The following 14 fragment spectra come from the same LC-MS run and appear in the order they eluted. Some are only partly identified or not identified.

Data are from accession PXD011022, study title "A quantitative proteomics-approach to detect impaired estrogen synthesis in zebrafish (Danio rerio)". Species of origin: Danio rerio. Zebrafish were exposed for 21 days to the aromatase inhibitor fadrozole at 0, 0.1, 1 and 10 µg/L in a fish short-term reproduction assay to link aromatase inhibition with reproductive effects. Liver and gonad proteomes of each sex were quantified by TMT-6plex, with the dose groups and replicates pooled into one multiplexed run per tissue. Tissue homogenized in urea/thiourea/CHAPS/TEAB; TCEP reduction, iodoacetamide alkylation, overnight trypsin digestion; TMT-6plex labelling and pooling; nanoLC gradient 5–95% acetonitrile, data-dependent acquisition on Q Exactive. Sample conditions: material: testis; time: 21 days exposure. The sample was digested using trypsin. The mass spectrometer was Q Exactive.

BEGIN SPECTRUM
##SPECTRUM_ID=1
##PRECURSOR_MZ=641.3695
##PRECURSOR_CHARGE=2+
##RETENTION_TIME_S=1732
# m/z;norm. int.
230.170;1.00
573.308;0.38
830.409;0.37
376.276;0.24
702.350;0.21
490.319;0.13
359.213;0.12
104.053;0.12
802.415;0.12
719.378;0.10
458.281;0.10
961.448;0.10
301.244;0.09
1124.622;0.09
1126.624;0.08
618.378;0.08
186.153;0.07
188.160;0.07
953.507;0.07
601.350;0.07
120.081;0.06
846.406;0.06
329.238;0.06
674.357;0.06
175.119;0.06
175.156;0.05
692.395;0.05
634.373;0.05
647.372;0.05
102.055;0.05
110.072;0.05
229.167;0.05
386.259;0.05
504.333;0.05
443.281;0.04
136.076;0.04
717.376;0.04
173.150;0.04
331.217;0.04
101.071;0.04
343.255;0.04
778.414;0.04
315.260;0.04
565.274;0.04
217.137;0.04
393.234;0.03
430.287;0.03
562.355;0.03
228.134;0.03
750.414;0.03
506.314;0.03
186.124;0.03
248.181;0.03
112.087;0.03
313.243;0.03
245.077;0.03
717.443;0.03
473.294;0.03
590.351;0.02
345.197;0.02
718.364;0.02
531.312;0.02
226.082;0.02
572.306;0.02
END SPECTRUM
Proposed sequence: (tmt)-VGGFGMQK(tmt), 99%
Matched intensity: 38%; Bond coverage: 7 of 7; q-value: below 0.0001
Identified fragments:
* 376.276 = y1
* 504.333 = y2
* 692.395 = y4
* 953.507 = y7
* 329.238 = b1
* 386.259 = b2
* 443.281 = b3
* 590.351 = b4
* 647.372 = b5
* 778.414 = b6
* 301.244 = a1
* 562.355 = a4
* 750.414 = a6
* 101.071 = imm. Q
* 104.053 = imm. M
* 120.081 = imm. F
* 230.170 = intact tag
Probable co-eluting peptide: (tmt)-EVDEQM(ox)LNVQNK(tmt) [z=3] - b2 458.281, y2 490.319, b3 573.308, y3 618.378, b4 702.350, y4 717.443, b5 830.409

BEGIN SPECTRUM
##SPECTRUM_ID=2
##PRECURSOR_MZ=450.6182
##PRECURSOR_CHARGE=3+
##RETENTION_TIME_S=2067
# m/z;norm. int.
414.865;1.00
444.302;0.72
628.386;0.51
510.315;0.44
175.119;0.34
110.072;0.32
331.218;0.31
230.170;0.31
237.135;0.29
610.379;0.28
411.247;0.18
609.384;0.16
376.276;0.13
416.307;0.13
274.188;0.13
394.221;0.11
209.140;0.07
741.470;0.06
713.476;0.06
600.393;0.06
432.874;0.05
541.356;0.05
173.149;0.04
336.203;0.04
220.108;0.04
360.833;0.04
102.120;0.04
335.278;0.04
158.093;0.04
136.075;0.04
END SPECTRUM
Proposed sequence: (tmt)-TLPSLVVHVR, 99%
Matched intensity: 76%; Bond coverage: 9 of 9; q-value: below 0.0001
Identified fragments:
* 175.119 = y1
* 274.188 = y2
* 411.247 = y3
* 510.315 = y4
* 609.384 = y5
* 331.218 = b1
* 444.302 = b2
* 541.356 = b3
* 628.386 = b4
* 741.470 = b5
* 158.093 = y1-NH3
* 394.221 = y3-NH3
* 610.379 = b4-H2O
* 416.307 = a2
* 600.393 = a4
* 713.476 = a5
* 209.140 = int. VH-CO
* 237.135 = int. VH
* 336.203 = int. VVH
* 110.072 = imm. H
* 230.170 = intact tag

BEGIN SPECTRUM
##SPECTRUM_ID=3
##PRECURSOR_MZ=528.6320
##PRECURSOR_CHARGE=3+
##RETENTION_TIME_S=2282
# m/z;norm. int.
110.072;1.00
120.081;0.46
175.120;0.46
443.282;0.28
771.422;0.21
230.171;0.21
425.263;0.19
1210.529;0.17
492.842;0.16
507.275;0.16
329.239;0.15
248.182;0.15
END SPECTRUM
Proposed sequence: (tmt)-VNVGGDQFIHLR, 90%
Matched intensity: 82%; Bond coverage: 5 of 11; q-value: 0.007
Identified fragments:
* 175.120 = y1
* 425.263 = y3
* 329.239 = b1
* 443.282 = b2
* 771.422 = b6
* 110.072 = imm. H
* 120.081 = imm. F
* 230.171 = intact tag

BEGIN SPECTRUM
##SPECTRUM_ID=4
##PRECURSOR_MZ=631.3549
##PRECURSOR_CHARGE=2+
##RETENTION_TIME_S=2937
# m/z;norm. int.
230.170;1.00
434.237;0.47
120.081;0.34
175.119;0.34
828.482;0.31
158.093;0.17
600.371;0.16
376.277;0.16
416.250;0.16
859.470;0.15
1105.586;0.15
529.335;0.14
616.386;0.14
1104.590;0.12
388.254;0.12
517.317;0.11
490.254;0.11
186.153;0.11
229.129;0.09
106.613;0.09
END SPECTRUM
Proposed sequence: (tmt)-WLAIDTSAR, 99%
Matched intensity: 67%; Bond coverage: 5 of 8; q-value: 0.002
Identified fragments:
* 175.119 = y1
* 434.237 = y4
* 416.250 = b1
* 529.335 = b2
* 600.371 = b3
* 828.482 = b5
* 158.093 = y1-NH3
* 229.129 = y2-NH3
* 388.254 = a1
* 230.170 = intact tag

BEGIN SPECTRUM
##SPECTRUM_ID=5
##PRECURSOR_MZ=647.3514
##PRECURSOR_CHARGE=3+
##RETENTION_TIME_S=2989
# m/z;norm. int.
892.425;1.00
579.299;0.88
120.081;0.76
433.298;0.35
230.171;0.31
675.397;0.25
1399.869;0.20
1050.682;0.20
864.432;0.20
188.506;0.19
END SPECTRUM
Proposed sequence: (tmt)-YGEPSEIFINQGK(tmt), 90%
Matched intensity: 86%; Bond coverage: 4 of 12; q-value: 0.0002
Identified fragments:
* 433.298 = y2
* 675.397 = y4
* 579.299 = b3
* 892.425 = b6
* 864.432 = a6
* 120.081 = imm. F
* 230.171 = intact tag

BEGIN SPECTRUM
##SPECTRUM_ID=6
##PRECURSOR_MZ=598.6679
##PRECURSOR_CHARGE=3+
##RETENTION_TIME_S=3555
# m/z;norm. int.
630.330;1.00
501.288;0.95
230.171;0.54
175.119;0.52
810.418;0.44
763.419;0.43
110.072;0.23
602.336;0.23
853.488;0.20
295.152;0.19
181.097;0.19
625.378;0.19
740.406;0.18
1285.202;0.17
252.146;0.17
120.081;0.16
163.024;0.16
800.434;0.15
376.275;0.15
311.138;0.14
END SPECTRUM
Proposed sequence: (tmt)-GVDEPTIIDTLVHR, 90%
Matched intensity: 73%; Bond coverage: 6 of 13; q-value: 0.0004
Identified fragments:
* 175.119 = y1
* 625.378 = y5
* 740.406 = y6
* 853.488 = y7
* 501.288 = b3
* 630.330 = b4
* 295.152 = y2-NH3
* 810.418 = b6-H2O
* 602.336 = a4
* 110.072 = imm. H
* 230.171 = intact tag

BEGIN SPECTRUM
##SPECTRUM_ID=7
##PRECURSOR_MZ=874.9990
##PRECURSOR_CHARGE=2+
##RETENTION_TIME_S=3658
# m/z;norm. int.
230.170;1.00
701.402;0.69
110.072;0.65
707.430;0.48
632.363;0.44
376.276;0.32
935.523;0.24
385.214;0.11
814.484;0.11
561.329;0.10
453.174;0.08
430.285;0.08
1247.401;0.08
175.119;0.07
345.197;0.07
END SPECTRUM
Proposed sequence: (tmt)-VTGVDIPMPYAK(tmt), 90%
Matched intensity: 65%; Bond coverage: 5 of 11; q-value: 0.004
Identified fragments:
* 376.276 = y1
* 707.430 = y4
* 935.523 = y6
* 430.285 = b2
* 701.402 = b5
* 814.484 = b6
* 230.170 = intact tag

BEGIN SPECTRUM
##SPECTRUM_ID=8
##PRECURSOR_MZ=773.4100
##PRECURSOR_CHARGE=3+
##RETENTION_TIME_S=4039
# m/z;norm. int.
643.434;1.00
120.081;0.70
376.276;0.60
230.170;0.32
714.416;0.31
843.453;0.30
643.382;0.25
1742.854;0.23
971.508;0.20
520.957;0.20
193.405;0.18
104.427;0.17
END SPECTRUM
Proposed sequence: (tmt)-IGWGAEQGVGGFGDDPGIK(tmt), 90%
Matched intensity: 83%; Bond coverage: 6 of 18; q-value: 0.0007
Identified fragments:
* 376.276 = y1
* 643.434 = y4
* 643.382 = b4
* 714.416 = b5
* 843.453 = b6
* 971.508 = b7
* 120.081 = imm. F
* 230.170 = intact tag

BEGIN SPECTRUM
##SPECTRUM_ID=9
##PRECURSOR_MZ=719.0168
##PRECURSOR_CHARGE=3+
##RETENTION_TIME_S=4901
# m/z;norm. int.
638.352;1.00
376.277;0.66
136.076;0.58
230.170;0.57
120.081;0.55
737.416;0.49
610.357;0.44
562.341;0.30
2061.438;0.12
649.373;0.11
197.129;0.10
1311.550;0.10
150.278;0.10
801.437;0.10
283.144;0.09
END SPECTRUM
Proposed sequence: (tmt)-GFGFVYFDDNDSADK(tmt), 90%
Matched intensity: 89%; Bond coverage: 5 of 14; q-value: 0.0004
Identified fragments:
* 376.277 = y1
* 562.341 = y3
* 649.373 = y4
* 638.352 = b4
* 737.416 = b5
* 610.357 = a4
* 120.081 = imm. F
* 136.076 = imm. Y
* 230.170 = intact tag

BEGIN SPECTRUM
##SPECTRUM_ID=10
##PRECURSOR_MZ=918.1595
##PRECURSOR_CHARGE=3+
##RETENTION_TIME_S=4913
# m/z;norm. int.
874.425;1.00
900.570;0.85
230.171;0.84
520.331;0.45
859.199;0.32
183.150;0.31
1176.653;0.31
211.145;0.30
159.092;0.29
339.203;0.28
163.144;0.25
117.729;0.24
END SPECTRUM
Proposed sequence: (tmt)-QNWTDPTPIQAQGWPVALSGK(tmt), 60%
Identified fragments:
* 520.331 = y3
* 900.570 = y7
* 874.425 = b5
* 183.150 = int. PI-CO
* 211.145 = int. PI
* 339.203 = int. PIQ
* 159.092 = imm. W
* 230.171 = intact tag

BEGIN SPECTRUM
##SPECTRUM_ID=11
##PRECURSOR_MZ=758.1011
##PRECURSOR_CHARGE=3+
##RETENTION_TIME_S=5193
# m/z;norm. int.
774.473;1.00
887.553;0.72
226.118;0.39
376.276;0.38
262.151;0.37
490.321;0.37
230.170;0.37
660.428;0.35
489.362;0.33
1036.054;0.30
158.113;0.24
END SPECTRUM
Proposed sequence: (tmt)-IFIGNLPQQAEVDELK(tmt), 90%
Matched intensity: 81%; Bond coverage: 6 of 15; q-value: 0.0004
Identified fragments:
* 376.276 = y1
* 489.362 = y2
* 490.321 = b2
* 660.428 = b4
* 774.473 = b5
* 887.553 = b6
* 226.118 = int. PQ
* 230.170 = intact tag

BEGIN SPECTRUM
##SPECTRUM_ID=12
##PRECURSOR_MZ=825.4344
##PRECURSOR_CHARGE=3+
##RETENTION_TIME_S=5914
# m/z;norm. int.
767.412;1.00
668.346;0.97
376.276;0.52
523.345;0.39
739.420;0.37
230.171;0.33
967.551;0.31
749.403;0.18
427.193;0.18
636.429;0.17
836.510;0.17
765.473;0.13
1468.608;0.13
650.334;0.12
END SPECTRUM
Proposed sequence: (tmt)-TSYSVPSNQNSIMAELFK(tmt), 90%
Matched intensity: 97%; Bond coverage: 8 of 17; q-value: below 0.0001
Identified fragments:
* 376.276 = y1
* 523.345 = y2
* 636.429 = y3
* 765.473 = y4
* 836.510 = y5
* 967.551 = y6
* 668.346 = b4
* 767.412 = b5
* 650.334 = b4-H2O
* 749.403 = b5-H2O
* 739.420 = a5
* 427.193 = int. PSNQ
* 230.171 = intact tag

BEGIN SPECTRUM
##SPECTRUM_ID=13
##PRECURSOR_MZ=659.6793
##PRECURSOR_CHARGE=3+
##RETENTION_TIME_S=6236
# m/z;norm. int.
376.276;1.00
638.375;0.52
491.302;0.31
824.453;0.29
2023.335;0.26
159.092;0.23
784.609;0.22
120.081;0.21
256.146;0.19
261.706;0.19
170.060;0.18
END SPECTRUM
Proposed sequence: (ac)-SGLQGLAQENIWFDK(tmt), 90%
Matched intensity: 71%; Bond coverage: 4 of 14; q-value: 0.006
Identified fragments:
* 376.276 = y1
* 491.302 = y2
* 638.375 = y3
* 824.453 = y4
* 120.081 = imm. F
* 159.092 = imm. W

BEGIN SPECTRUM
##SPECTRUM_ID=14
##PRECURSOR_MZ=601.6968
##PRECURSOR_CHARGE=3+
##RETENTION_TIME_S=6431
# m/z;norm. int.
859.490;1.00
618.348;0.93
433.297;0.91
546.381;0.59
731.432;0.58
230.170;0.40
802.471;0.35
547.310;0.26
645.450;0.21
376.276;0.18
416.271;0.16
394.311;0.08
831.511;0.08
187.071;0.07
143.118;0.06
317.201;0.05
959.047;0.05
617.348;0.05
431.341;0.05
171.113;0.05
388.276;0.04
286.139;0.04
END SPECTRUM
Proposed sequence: (tmt)-SVMALAGIGEVLGK(tmt), 99%
Matched intensity: 96%; Bond coverage: 12 of 13; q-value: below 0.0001
Identified fragments:
* 376.276 = y1
* 433.297 = y2
* 546.381 = y3
* 645.450 = y4
* 831.511 = y6
* 317.201 = b1
* 416.271 = b2
* 547.310 = b3
* 618.348 = b4
* 731.432 = b5
* 802.471 = b6
* 859.490 = b7
* 388.276 = a2
* 143.118 = int. GI-CO
* 171.113 = int. GI
* 187.071 = int. GE
* 286.139 = int. GEV
* 230.170 = intact tag